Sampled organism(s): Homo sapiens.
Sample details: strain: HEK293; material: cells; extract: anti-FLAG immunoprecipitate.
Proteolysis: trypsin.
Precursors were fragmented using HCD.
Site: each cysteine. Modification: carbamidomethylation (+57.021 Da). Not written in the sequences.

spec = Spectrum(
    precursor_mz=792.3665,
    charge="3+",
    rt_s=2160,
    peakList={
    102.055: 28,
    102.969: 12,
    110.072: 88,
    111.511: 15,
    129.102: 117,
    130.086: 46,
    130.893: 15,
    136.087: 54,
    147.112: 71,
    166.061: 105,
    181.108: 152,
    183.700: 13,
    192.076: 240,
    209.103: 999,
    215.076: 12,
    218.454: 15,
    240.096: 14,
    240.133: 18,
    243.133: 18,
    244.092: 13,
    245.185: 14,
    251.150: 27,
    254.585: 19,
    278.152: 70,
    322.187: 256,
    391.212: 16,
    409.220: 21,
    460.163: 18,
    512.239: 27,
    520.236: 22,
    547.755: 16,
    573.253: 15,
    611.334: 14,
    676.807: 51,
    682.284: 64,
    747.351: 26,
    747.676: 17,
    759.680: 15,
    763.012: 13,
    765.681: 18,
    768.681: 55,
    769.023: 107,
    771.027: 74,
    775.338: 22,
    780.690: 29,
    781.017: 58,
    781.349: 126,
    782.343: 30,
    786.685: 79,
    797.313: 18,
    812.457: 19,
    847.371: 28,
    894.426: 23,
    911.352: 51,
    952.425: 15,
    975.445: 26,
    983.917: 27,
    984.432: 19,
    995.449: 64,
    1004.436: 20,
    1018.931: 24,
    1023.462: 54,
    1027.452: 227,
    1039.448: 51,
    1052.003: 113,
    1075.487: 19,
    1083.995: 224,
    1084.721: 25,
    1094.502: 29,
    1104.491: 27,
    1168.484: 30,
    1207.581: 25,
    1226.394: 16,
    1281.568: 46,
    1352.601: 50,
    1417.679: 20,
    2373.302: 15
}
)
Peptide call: AHLSENELEALEKNDM(+15.99)EQMK, probability 0.95
Modified residues: oxidation on M16
Chemical formula: C97H159N27O38S2
Precursor mass error: -0.2 ppm
Share of listed intensity explained: 74%
Protein's organism: Homo sapiens
Precursor neutral mass: 2374.078 Da
Residues the ladder does not order: E5-E7, M16-Q18
Matched peaks: {"102.055": "imm(E)", "110.072": "imm(H)", "129.102": "y1-H2O", "130.086": "y1-NH3", "147.112": "y1", "181.108": "a2", "209.103": "b2", "243.133": "EL internal", "244.092": "EN internal", "251.150": "HL internal", "278.152": "y2", "322.187": "b3", "391.212": "b4-H2O", "409.220": "b4", "460.163": "SENE internal", "512.239": "b9++", "520.236": "y8++", "547.755": "b10++", "676.807": "y11++", "682.284": "y5", "768.681": "y19+++", "771.027": "precursor-CH4SO+++", "781.349": "b7", "786.685": "precursor-NH3+++", "797.313": "y6", "894.426": "b8", "911.352": "y7", "975.445": "y8-CH4SO", "983.917": "y16++", "995.449": "y17-CH4SO++", "1018.931": "y17-NH3++", "1023.462": "b9", "1027.452": "y17++", "1039.448": "y8", "1075.487": "y18-NH3++", "1083.995": "y18++", "1094.502": "b10", "1104.491": "y9-CH4SO", "1168.484": "y9", "1207.581": "b11", "1281.568": "y10", "1352.601": "y11"}